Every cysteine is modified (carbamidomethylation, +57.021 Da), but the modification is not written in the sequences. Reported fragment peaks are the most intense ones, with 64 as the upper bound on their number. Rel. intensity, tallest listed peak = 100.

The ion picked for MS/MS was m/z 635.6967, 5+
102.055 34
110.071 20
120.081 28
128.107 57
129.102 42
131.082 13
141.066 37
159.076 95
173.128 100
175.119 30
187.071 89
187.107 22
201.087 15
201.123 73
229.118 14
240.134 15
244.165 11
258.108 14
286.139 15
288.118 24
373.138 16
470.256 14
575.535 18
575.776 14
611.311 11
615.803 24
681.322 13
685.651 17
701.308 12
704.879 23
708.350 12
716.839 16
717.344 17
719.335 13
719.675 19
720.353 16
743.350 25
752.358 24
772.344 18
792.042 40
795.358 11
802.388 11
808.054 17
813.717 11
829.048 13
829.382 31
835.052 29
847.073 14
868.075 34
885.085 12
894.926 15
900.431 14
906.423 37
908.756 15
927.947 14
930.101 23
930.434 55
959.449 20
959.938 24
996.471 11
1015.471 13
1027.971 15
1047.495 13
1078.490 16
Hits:
1. VTGEADVEFATHEDAVAAMSKDKANM(ox)QHR (90%)
Precursor mass error: -1.1 ppm; Measured neutral mass: 3173.447 Da; Order not shown by the fragments: V1-T2, G3-E4, F9-A10, D14-V16, S20-K21, N25-H28
Assigned peaks: {"immonium E": 102.055, "immonium H": 110.071, "immonium F": 120.081, "int TG-CO": 131.082, "int TG-H2O": 141.066, "int TG": 159.076, "a2+": 173.128, "y1+": 175.119, "int GE": 187.071, "int EA": 201.087, "b2+": 201.123, "int VE": 229.118, "b3-H2O+": 240.134, "int GEA": 258.108, "int ADV": 286.139, "int TGE": 288.118, "y10++": 615.803, "y11++": 681.322, "y18+++": 685.651, "y5+": 701.308, "y6-CH4SO+": 708.350, "y12++": 716.839, "y12++ iso1": 717.344, "y19+++": 719.335, "y19+++ iso1": 719.675, "y13-H2O++": 743.350, "y13++": 752.358, "y6+": 772.344, "y21+++": 792.042, "y22+++": 835.052, "y23+++": 868.075, "y16++": 894.926, "y7+": 900.431, "y24+++": 906.423, "y25+++": 930.101, "y25+++ iso1": 930.434, "y17++": 959.449, "y8+": 1015.471, "y18++": 1027.971, "y19++": 1078.490}

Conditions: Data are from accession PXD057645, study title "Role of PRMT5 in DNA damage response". The sample comes from Homo sapiens. Digestion was done with trypsin. Spectra were recorded on Orbitrap Exploris 240 using HCD fragmentation.